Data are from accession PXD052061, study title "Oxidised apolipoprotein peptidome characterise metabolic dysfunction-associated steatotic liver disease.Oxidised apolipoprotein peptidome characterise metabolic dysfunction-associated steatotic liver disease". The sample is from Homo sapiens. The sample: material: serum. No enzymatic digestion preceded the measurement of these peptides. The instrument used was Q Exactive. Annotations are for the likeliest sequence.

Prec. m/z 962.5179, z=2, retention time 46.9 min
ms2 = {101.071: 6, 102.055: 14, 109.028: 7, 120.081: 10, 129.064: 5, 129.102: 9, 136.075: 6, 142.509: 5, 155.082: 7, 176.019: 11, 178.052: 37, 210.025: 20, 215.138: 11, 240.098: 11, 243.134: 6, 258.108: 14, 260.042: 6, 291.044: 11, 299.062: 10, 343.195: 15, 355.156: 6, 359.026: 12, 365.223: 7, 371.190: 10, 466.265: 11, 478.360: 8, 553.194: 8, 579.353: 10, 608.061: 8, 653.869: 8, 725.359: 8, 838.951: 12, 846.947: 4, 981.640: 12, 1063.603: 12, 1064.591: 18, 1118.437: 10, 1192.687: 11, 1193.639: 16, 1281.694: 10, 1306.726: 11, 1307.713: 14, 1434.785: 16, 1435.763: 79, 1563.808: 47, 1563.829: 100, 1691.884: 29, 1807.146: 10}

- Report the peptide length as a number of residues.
  17 residues.

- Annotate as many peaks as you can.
  155.082: b2 +PG, 365.223: b4 +PL, 466.265: b5 +T, 579.353: b6 +L, 1064.591: b10, 1193.639: b11 +E, 1306.726: b12 +L, 653.869: b12^2, 1435.763: b13 +E, 1563.829: b14 +Q, 838.951: b15^2 +L, 129.064: y1-18, 343.195: y3-18, 215.138: int. LT, 240.098: int. EQ-18, 243.134: int. EL, 258.108: int. EQ, 371.190: int. LEQ, 101.071: immonium Q, 102.055: immonium E

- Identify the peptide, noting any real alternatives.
    PGPLTLKEVEELEQLTQ (99%)

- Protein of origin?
  Zyxin (ZYX, Q15942), residues 348 to 364.

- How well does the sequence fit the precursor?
  Since the calculated m/z is 962.5173, the error works out to +0.6 ppm.

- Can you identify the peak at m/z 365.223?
  The m/z 365.223 peak is b4, meaning the first 4 residues (PGPL), charge 1+.